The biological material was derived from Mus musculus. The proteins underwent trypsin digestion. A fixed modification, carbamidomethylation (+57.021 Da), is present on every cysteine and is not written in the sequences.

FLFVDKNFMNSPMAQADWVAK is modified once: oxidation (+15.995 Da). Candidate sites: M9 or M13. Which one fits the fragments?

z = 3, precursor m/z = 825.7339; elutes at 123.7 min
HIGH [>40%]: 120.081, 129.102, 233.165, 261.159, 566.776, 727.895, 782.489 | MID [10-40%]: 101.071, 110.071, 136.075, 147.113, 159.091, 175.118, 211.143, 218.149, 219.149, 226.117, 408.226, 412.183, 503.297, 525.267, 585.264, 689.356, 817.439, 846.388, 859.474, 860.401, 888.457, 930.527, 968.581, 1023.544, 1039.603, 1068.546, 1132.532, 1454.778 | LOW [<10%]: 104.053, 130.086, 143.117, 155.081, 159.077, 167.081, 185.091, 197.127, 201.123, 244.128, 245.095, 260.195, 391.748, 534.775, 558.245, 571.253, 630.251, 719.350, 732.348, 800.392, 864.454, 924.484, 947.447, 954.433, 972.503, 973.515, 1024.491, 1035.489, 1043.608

M13 carries the modification: FLFVDKNFMNSPM(ox)AQADWVAK. Agreement with y10^2 at 566.776, y9 at 1035.489 and y10 at 1132.532 is found for M13 but not for M9.

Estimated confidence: 0.99
Peak identities: 101.071 [Imm-Q], 104.053 [Imm-M], 120.081 [Imm-F], 129.102 [y1-H2O], 130.086 [y1-NH3], 147.113 [y1], 159.091 [Imm-W], 201.123 [y2-NH3], 218.149 [y2], 233.165 [a2], 261.159 [b2], 408.226 [b3], 503.297 [y4], 534.775 [y10-CH4SO^2], 566.776 [y10^2], 630.251 [int. PM(ox)AQAD], 689.356 [y6], 800.392 [y7-NH3], 864.454 [b7], 888.457 [y8], 1035.489 [y9], 1068.546 [y10-CH4SO], 1132.532 [y10]
Probable co-eluting peptide: GIEGAQASPLVPGAGEIINTDNIIK (3+), giving 260.195 [y2], 817.439 [y7], 930.527 [y8], 1023.544 [b11], 1043.608 [y9], 1454.778 [y14]